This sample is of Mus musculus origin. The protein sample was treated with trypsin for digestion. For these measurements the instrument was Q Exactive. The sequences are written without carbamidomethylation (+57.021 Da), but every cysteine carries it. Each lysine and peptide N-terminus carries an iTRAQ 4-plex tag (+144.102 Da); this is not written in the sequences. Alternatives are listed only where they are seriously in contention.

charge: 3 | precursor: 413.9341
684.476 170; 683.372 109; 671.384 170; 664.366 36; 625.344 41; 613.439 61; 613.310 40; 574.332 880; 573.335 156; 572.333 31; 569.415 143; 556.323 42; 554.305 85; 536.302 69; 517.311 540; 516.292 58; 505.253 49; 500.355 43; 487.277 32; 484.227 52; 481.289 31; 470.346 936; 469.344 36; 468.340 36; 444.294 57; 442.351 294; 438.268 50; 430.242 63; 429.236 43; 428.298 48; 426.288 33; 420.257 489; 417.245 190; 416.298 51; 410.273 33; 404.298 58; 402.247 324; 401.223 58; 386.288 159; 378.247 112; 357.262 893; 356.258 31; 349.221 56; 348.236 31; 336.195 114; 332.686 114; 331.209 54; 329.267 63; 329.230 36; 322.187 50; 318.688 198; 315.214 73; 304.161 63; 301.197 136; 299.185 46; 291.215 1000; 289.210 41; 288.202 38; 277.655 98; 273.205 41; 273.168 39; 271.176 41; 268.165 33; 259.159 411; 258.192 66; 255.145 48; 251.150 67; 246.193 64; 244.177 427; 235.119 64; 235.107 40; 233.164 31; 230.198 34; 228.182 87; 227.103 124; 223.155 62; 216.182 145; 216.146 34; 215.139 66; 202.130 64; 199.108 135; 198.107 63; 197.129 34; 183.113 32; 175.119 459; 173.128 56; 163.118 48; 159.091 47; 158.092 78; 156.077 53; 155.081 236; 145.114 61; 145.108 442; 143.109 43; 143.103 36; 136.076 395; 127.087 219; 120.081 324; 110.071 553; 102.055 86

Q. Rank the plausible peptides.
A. VLLVPGPEK
ID confidence: secure, 99%

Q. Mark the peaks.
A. y_1 291.215, b_3 470.346, b_2 357.262, y_4 574.332, y_3 517.311, y_2 420.257, cleaved tag 145.108, b_1 244.177, y_3 2+ 259.159, y_2-H2O 402.247, a_3 442.351, internal-PG 155.081, internal-PG-CO 127.087, y_5 671.384, a_1 216.182, b_4 569.415, internal-PE-CO 199.108, internal-PE 227.103, y_5 2+ 336.195, immonium E 102.055, a_2 329.267, y_4-H2O 556.323, y_1-H2O 273.205, internal-VP 197.129